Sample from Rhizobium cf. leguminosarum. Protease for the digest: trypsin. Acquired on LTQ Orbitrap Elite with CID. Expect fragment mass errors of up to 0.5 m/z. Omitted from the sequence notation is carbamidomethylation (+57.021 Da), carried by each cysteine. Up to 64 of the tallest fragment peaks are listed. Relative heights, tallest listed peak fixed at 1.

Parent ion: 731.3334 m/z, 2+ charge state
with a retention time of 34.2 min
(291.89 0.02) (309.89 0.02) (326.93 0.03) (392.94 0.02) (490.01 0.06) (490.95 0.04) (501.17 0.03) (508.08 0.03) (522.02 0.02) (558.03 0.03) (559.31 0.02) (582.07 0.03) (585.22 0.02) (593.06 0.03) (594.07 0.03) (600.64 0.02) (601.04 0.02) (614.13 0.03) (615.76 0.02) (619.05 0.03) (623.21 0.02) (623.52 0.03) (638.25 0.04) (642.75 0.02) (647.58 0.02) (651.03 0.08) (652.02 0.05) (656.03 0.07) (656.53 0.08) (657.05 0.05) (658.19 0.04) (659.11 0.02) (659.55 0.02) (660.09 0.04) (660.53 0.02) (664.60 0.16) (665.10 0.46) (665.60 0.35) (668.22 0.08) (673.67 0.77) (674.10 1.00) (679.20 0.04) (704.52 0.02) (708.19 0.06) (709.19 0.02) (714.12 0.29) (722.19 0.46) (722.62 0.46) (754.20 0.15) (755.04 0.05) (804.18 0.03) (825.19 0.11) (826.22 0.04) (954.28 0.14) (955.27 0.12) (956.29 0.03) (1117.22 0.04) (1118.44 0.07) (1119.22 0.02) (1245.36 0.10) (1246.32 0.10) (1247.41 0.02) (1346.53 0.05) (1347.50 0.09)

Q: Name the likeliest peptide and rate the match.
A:
* RDDNGPVAEYQTP, 99%

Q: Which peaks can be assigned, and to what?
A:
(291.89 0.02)[unknown] (309.89 0.02)[unknown] (326.93 0.03)[unknown] (392.94 0.02)[unknown] (490.01 0.06)[y4-H2O] (490.95 0.04)[unknown] (501.17 0.03)[b4] (508.08 0.03)[y4] (522.02 0.02)[unknown] (558.03 0.03)[b5] (559.31 0.02)[unknown] (582.07 0.03)[unknown] (585.22 0.02)[unknown] (593.06 0.03)[unknown] (594.07 0.03)[unknown] (600.64 0.02)[unknown] (601.04 0.02)[unknown] (614.13 0.03)[unknown] (615.76 0.02)[unknown] (619.05 0.03)[y5-H2O] (623.21 0.02)[unknown] (623.52 0.03)[unknown] (638.25 0.04)[b6-NH3] (642.75 0.02)[unknown] (647.58 0.02)[unknown] (651.03 0.08)[unknown] (652.02 0.05)[unknown] (656.03 0.07)[unknown] (656.53 0.08)[unknown] (657.05 0.05)[unknown] (658.19 0.04)[unknown] (659.11 0.02)[unknown] (659.55 0.02)[unknown] (660.09 0.04)[unknown] (660.53 0.02)[unknown] (664.60 0.16)[unknown] (665.10 0.46)[unknown] (665.60 0.35)[unknown] (668.22 0.08)[unknown] (673.67 0.77)[unknown] (674.10 1.00)[b12^2] (679.20 0.04)[unknown] (704.52 0.02)[unknown] (708.19 0.06)[y6] (709.19 0.02)[y6 isotope] (714.12 0.29)[unknown] (722.19 0.46)[prec-H2O^2] (722.62 0.46)[unknown] (754.20 0.15)[b7] (755.04 0.05)[b7 isotope] (804.18 0.03)[unknown] (825.19 0.11)[b8] (826.22 0.04)[b8 isotope] (954.28 0.14)[b9] (955.27 0.12)[unknown] (956.29 0.03)[unknown] (1117.22 0.04)[b10] (1118.44 0.07)[unknown] (1119.22 0.02)[unknown] (1245.36 0.10)[b11] (1246.32 0.10)[b11 isotope] (1247.41 0.02)[unknown] (1346.53 0.05)[b12] (1347.50 0.09)[unknown]